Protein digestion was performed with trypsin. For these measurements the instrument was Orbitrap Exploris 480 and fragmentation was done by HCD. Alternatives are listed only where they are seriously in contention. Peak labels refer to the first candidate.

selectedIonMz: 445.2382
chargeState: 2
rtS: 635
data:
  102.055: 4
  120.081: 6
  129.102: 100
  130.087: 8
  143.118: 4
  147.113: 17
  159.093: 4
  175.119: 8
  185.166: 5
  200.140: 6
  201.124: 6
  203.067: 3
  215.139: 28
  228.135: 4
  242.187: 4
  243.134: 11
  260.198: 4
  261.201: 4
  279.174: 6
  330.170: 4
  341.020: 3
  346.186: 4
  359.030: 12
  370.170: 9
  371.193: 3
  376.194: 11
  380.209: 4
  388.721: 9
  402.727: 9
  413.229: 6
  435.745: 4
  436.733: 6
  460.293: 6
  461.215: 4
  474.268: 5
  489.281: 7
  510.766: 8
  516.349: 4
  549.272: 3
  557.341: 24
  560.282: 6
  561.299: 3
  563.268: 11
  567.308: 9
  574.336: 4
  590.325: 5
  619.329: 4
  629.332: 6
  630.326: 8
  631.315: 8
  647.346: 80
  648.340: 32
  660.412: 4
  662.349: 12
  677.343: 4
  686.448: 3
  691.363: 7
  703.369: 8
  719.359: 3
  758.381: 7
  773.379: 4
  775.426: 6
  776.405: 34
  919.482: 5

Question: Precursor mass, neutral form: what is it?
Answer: From (m/z − 1.00728) × 2 we get 888.462 Da.

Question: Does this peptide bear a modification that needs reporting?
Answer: No.

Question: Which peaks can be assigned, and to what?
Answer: y1 +R 175.119; y3 +SN 376.194; y4 +I 489.281; y5 +T 590.325; y6 +G 647.346; y7 +E 776.405; b2 +LE 243.134; y6-18 629.332; y6-17 630.326; y7-18 758.381; a2 215.139; precursor-17^2+ 436.733; Imm-E 102.055

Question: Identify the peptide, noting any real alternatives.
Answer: LEGTISNR
Chance of being right: 90%
Runners-up: none in contention

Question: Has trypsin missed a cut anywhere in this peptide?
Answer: No missed cleavages.

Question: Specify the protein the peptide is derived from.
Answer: 8-amino-7-oxononanoate synthase (Celly_2722, F0RAH6, Cellulophaga lytica), residues 31 to 38.